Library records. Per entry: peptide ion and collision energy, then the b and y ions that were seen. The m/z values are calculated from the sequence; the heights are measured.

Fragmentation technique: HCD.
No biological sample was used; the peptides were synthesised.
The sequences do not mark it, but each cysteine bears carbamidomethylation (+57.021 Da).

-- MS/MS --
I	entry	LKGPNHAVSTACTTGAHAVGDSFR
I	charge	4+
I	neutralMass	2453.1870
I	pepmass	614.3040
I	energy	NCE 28
# m/z,intensidad [%],asignación
738.343,100,y(22)+++
819.370,35,y(16)++
689.812,31,y(13)++
609.797,29,y(12)++
409.238,24,b(8)++
359.703,21,b(7)++
725.331,20,y(14)++
242.186,18,b(2)
868.905,14,y(17)++
581.268,14,y(5)
775.854,14,y(15)++
647.362,13,b(6)
680.336,13,y(6)
559.273,12,y(11)++
751.373,12,y(7)
781.042,10,y(23)+++
538.796,9,b(11)++
444.720,9,y(8)++
324.185,8,b(6)++
452.754,7,b(9)++
888.432,6,y(8)
648.971,6,y(19)+++
503.277,6,b(10)++
592.293,6,b(18)+++
568.614,5,b(17)+++
904.423,5,y(18)++
508.749,5,y(10)++
460.210,5,y(13)+++
718.399,4,b(7)
719.336,4,y(21)+++
618.811,4,b(12)++
603.285,3,y(18)+++
175.119,3,y(1)
625.316,3,b(19)+++
1016.491,2,y(10)
817.468,2,b(8)
669.335,2,b(13)++
524.246,2,y(4)
517.572,2,y(15)+++
1117.538,2,y(11)
480.238,2,y(9)++
480.242,2,b(14)+++
483.889,2,y(14)+++
1076.585,2,b(11)
546.583,1,y(16)+++
959.469,1,y(9)
783.888,1,b(16)++
748.370,1,b(15)++
299.208,1,b(3)
686.985,1,y(20)+++
579.606,1,y(17)+++
644.323,1,b(20)+++

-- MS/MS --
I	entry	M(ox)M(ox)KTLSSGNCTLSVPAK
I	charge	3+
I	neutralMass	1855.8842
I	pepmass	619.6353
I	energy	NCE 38
# m/z,intensidad [%],asignación
315.203,100,y(3)
147.113,21,y(1)
614.387,17,y(6)
218.150,15,y(2)
501.303,15,y(5)
715.435,12,y(7)
414.271,8,y(4)
295.078,6,b(2)
637.305,4,b(5)
524.221,4,b(4)
875.466,3,y(8)
423.173,3,b(3)
491.720,3,b(9)++
982.433,2,b(9)
724.337,2,b(6)
571.736,2,b(10)++
868.390,2,b(8)
811.369,1,b(7)
438.236,1,y(8)++
989.508,1,y(9)

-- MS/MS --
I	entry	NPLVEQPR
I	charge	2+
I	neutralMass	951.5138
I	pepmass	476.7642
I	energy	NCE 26
# m/z,intensidad [%],asignación
628.341,100,y(5)
419.743,89,y(7)++
529.273,83,y(4)
741.425,36,y(6)
325.187,35,b(3)
400.230,20,y(3)
272.172,19,y(2)
212.103,19,b(2)
424.255,9,b(4)
371.216,6,y(6)++
838.478,3,y(7)
553.298,2,b(5)
314.674,1,y(5)++
681.357,1,b(6)
175.119,1,y(1)
265.140,1,y(4)++

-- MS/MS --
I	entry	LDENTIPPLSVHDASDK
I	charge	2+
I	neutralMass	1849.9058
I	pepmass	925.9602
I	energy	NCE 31
# m/z,intensidad [%],asignación
1165.585,100,y(11)
583.296,10,y(11)++
672.295,10,y(6)
1068.532,9,y(10)
573.251,8,b(5)
229.118,5,b(2)
358.161,4,b(3)
858.395,4,y(8)
472.204,3,b(4)
747.383,3,y(14)++
1278.669,3,y(12)
971.479,3,y(9)
535.236,3,y(5)
534.770,2,y(10)++
771.363,2,y(7)
420.209,2,y(4)
686.336,1,b(6)
262.140,1,y(2)
993.525,1,b(9)

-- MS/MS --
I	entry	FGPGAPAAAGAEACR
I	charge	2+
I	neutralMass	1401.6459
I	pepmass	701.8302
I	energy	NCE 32
# m/z,intensidad [%],asignación
973.452,100,y(10)
430.208,23,b(5)
599.785,19,y(13)++
487.230,19,y(10)++
734.325,13,y(7)
663.288,13,y(6)
805.362,11,y(8)
876.399,7,y(9)
175.119,7,y(1)
1101.511,6,y(12)
359.171,6,b(4)
669.336,4,b(8)
406.187,4,y(3)
1044.489,4,y(11)
606.266,3,y(5)
522.748,2,y(11)++
598.298,2,b(7)
628.296,2,y(14)++
527.261,1,b(6)
1198.563,1,y(13)
335.150,1,y(2)
205.097,1,b(2)

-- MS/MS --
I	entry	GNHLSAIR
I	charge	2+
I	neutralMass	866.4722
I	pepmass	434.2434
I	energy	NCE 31
# m/z,intensidad [%],asignación
446.272,100,y(4)
348.711,89,y(6)++
559.356,88,y(5)
309.131,39,b(3)
175.119,22,y(1)
696.415,14,y(6)
422.215,11,b(4)
359.240,10,y(3)
405.733,9,y(7)++
172.072,5,b(2)
288.203,3,y(2)
580.284,2,b(6)
693.368,2,b(7)
509.247,2,b(5)

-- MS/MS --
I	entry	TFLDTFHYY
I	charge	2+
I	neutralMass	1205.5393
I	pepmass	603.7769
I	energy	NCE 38
# m/z,intensidad [%],asignación
249.123,100,b(2)
482.203,99,y(3)
958.430,34,y(7)
845.346,33,y(6)
345.145,26,y(2)
730.320,18,y(5)
182.081,14,y(1)
629.272,10,y(4)
477.234,8,b(4)
1105.499,3,y(8)
578.282,3,b(5)
513.240,2,b(8)++
362.207,2,b(3)

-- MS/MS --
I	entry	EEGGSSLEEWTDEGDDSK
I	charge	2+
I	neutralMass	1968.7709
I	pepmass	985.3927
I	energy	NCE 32
# m/z,intensidad [%],asignación
866.337,100,y(8)
1052.417,98,y(9)
1310.502,71,y(11)
521.220,68,y(5)
1181.459,66,y(10)
765.290,59,y(7)
650.263,57,y(6)
234.145,44,y(2)
1423.586,29,y(12)
349.172,24,y(3)
1510.618,23,y(13)
259.092,21,b(2)
464.199,12,y(4)
1711.693,9,y(16)
1597.650,9,y(14)
660.284,9,b(7)
147.113,7,y(1)
316.114,6,b(3)
547.199,6,b(6)
373.135,5,b(4)
789.326,4,b(8)
918.369,2,b(9)
1654.672,2,y(15)
460.167,2,b(5)